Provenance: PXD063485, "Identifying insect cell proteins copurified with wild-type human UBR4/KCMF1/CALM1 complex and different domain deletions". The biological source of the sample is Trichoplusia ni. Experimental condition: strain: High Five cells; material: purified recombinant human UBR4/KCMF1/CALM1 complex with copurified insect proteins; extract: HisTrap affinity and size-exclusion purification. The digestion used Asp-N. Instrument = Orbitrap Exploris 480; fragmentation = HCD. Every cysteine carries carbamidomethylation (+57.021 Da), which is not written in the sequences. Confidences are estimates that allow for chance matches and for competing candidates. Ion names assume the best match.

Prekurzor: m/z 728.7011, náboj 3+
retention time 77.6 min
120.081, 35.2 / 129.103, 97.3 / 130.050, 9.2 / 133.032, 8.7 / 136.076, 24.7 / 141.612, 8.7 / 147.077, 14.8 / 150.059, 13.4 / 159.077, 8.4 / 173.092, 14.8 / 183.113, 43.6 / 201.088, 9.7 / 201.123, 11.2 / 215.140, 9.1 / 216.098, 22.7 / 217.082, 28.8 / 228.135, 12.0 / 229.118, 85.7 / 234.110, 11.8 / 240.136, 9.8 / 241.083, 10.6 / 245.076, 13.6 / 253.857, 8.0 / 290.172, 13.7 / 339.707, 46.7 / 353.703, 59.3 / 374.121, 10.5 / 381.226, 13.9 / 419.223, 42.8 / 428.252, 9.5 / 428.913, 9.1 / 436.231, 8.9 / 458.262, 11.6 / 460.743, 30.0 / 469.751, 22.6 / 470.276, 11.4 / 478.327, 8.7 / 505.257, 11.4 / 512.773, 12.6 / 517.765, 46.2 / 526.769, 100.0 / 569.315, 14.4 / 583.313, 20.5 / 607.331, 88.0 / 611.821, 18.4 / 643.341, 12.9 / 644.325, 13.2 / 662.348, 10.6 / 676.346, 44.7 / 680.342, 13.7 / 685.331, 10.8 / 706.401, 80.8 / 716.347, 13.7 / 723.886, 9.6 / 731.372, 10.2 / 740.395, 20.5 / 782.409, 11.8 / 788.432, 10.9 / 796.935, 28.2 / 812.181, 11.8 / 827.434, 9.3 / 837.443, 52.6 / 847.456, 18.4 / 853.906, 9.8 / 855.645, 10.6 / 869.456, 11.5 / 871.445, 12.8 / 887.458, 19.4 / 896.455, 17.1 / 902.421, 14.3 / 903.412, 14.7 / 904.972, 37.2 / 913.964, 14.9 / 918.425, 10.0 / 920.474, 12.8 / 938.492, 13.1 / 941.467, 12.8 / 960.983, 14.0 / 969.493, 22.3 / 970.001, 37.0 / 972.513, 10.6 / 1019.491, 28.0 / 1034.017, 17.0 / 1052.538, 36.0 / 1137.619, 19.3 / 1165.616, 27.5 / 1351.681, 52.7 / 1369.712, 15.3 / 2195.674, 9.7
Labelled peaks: y9+ at 1019.491 | b2+ at 201.088 | b4+ at 470.276 | b5+ at 607.331 | b6+ at 706.401 | b6++ at 353.703 | b7+ at 837.443 | b7++ at 419.223 | b8+ at 938.492 | b8++ at 469.751 | b9+ at 1052.538 | b9++ at 526.769 | b10+ at 1165.616 | b10++ at 583.313 | b11++ at 611.821 | b12+ at 1351.681 | b12++ at 676.346 | b13++ at 740.395 | b14++ at 796.935 | b15++ at 847.456 | b16++ at 904.972 | b17++ at 969.493 | b18++ at 1034.017 | y2-H2O+ at 229.118 | b8-H2O+ at 920.474 | b8-H2O++ at 460.743 | b9-H2O++ at 517.765 | b16-NH3++ at 896.455 | b17-NH3++ at 960.983 | a2+ at 173.092 | a10+ at 1137.619 | LT internal at 215.140 | TN internal at 216.098 | TD internal at 217.082 | NL internal at 228.135 | DE internal at 245.076 | DEE internal at 374.121 | LGEK internal at 428.252 | KLTD internal at 458.262 | b17++ M+1 at 970.001
ID: AELRHVMTNLGEKLTDEEV
Reliability: secure
Chemical formula: C92H154N26O33S
Monoisotopic mass: 2183.0892 Da
Mass error: -3.6 ppm
Intensity explained: 62%
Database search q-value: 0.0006
Taxon: Trichoplusia ni
Neutral mass: 2183.081 Da
Peptide ends: one end was not made by the enzyme
Stretches of unproven order: A1-E2, L3-R4